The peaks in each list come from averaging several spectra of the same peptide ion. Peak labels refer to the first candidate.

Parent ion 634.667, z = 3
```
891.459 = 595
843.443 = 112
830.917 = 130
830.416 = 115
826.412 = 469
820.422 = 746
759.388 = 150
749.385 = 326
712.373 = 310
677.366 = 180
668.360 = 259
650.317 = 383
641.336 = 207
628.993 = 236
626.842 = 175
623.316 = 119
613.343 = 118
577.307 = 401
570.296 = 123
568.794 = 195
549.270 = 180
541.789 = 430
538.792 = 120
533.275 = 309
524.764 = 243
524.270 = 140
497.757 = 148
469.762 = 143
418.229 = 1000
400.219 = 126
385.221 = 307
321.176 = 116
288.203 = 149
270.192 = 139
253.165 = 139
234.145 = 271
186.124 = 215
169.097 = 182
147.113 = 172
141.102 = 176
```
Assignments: 147.113 y1 +K, 234.145 y2 +S, 321.176 y3 +S, 418.229 y4 +P, 549.270 y5 +M, 650.317 y6 +T, 749.385 y7 +V, 820.422 y8 +A, 891.459 y9 +A, 270.192 b2 +IR, 541.789 b10++, 577.307 b11++ +A, 626.842 b12++ +V, 677.366 b13++ +T, 400.219 y4-H2O, 253.165 b2-NH3, 497.757 b9-NH3++, 533.275 b10-NH3++, 568.794 b11-NH3++, 668.360 b13-H2O++, 826.412 b16-NH3++, 628.993 precursor-NH3+++
ID: IRNGQAANK[+58.0055]AAVTMPSSK
Posterior probability: 99%
Calculated monoisotopic mass: 1900.9789 Da
Explained intensity: 70%
Protein match: Small ribosomal subunit protein uS8 (rpsH, P0A7W7)
Order not fixed by the main ion series: I1-R2, N3-K9

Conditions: Origin (species): Escherichia coli. The fragmentation method was HCD.